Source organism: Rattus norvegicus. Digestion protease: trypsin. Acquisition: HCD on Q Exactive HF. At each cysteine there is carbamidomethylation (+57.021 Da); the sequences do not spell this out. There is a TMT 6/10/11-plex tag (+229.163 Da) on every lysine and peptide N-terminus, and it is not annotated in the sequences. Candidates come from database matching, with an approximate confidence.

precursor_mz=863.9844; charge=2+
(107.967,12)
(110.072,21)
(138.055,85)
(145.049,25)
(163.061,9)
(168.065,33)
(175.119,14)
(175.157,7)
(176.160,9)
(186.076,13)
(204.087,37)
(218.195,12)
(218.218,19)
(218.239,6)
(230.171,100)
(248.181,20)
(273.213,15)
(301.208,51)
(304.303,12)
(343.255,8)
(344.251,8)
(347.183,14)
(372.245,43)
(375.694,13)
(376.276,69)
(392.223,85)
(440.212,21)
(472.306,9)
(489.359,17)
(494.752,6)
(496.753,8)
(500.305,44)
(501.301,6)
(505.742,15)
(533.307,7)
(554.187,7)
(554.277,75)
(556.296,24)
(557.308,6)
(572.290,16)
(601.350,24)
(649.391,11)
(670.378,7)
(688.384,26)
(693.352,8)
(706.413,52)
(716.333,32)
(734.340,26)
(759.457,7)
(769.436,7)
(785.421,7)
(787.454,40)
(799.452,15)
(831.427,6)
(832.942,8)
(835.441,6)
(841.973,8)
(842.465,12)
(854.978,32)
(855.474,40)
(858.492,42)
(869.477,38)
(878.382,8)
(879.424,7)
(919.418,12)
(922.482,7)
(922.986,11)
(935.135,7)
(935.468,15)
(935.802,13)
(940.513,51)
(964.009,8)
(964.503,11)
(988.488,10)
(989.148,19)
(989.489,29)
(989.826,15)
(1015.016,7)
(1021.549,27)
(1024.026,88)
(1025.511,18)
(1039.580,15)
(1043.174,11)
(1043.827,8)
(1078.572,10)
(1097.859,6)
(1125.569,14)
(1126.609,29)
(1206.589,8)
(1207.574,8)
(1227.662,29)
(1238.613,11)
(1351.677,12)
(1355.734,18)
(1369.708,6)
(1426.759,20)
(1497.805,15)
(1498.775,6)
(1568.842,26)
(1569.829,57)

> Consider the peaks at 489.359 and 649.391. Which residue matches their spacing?
A gap of 160.032 fits cysteine (C) with carbamidomethylation, residue mass 160.031.

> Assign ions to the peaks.
376.276 → y1
489.359 → y2
649.391 → y3
706.413 → y4
869.477 → y5
940.513 → y6
1039.580 → y7
1126.609 → y8
1227.662 → y9
1355.734 → y10
1426.759 → y11
301.208 → b1
372.245 → b2
500.305 → b3
601.350 → b4
688.384 → b5
787.454 → b6
858.492 → b7
1021.549 → b8
1078.572 → b9
1238.613 → b10
1351.677 → b11
670.378 → b5-H2O
769.436 → b6-H2O
273.213 → a1
344.251 → a2
472.306 → a3
759.457 → a6
854.978 → parent-H2O^2
855.474 → parent-NH3^2
230.171 → whole tag

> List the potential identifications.
1. AAQTSVAYGCIK: near certain